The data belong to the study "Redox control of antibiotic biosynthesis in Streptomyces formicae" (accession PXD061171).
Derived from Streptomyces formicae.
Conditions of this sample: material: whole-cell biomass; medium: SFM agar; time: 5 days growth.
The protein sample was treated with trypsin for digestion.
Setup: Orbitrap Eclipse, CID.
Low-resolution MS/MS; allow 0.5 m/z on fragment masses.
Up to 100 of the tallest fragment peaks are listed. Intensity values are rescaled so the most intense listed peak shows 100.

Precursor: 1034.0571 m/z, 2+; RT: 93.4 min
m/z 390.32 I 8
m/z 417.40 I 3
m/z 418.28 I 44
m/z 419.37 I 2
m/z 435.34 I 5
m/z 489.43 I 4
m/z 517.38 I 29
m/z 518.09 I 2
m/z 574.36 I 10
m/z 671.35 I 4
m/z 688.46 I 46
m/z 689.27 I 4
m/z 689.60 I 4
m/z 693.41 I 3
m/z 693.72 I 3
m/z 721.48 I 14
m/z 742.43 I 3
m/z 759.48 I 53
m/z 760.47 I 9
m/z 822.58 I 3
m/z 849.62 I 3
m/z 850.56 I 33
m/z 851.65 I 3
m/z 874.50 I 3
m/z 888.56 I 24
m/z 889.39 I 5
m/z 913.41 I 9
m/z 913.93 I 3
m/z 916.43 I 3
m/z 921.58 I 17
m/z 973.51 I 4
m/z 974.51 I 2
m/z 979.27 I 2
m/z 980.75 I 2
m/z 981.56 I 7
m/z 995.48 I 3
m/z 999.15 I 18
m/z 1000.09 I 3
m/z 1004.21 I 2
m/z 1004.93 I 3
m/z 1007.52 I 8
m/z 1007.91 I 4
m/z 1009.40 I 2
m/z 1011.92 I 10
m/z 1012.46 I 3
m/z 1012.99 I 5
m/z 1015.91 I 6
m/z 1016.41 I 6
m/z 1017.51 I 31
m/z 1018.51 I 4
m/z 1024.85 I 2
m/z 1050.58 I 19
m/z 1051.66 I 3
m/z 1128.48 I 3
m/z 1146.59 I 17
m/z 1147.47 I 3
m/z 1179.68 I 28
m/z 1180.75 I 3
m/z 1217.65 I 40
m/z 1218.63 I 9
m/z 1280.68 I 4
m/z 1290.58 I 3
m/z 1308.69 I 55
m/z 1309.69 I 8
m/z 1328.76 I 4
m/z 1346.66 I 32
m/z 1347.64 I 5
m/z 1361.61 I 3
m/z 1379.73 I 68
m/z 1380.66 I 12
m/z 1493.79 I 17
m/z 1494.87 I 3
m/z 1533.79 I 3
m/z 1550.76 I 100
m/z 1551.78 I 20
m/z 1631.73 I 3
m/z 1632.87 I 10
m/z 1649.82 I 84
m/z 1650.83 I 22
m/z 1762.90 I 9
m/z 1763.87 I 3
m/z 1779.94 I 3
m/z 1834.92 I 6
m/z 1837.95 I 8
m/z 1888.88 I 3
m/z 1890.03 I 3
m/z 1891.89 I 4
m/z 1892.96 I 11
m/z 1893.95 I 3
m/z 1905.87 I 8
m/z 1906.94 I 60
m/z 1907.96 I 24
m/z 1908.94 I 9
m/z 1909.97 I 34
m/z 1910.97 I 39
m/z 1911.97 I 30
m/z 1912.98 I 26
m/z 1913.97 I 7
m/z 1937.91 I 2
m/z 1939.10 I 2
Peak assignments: 390.32 [a1] | 418.28 [b1] | 419.37 [b1 iso1] | 435.34 [y3] | 489.43 [a2] | 517.38 [b2] | 574.36 [b3 or y5-17] | 671.35 [y6-17] | 688.46 [y6] | 689.27 [y6 iso1] | 693.41 [a4] | 721.48 [b4] | 742.43 [y7-17] | 759.48 [y7] | 760.47 [y7 iso1] | 822.58 [a5] | 850.56 [b5] | 851.65 [b5 iso1] | 888.56 [y8] | 889.39 [y8 iso1] | 921.58 [b6] | 1017.51 [y9] | 1018.51 [y9 iso1] | 1050.58 [b7] | 1051.66 [b7 iso1] | 1146.59 [y10] | 1147.47 [y10 iso1] | 1179.68 [b8] | 1180.75 [b8 iso1] | 1217.65 [y11] | 1218.63 [y11 iso1] | 1280.68 [a9] | 1290.58 [b9-18] | 1308.69 [b9] | 1309.69 [b9 iso1] | 1328.76 [y12-18] | 1346.66 [y12] | 1347.64 [y12 iso1] | 1379.73 [b10] | 1380.66 [b10 iso1] | 1493.79 [y13] | 1494.87 [y13 iso1] | 1550.76 [y14] | 1551.78 [y14 iso1] | 1632.87 [b13] | 1649.82 [y15] | 1650.83 [y15 iso1] | 1762.90 [b14-17] | 1763.87 [b14-17 iso1] | 1779.94 [b14] | 1892.96 [b15] | 1893.95 [b15 iso1]
Best match: [+304.2071]-LVGFEAEEEAPGVFLR
Confidence in the match: 99%
Modifications: a TMTpro tag on the N-terminus; Formula: C89[13C]7H148N20[15N]2O28; Calculated monoisotopic mass: 2066.1009 Da; Matched intensity: 70%; Bond coverage: 13 of 15; Protein: NADH-quinone oxidoreductase (KY5_4713, A0A291QDF5); Measured neutral mass: 2066.100 Da; Cleavage: one end was not made by the enzyme; Stretches of unproven order: P11-V13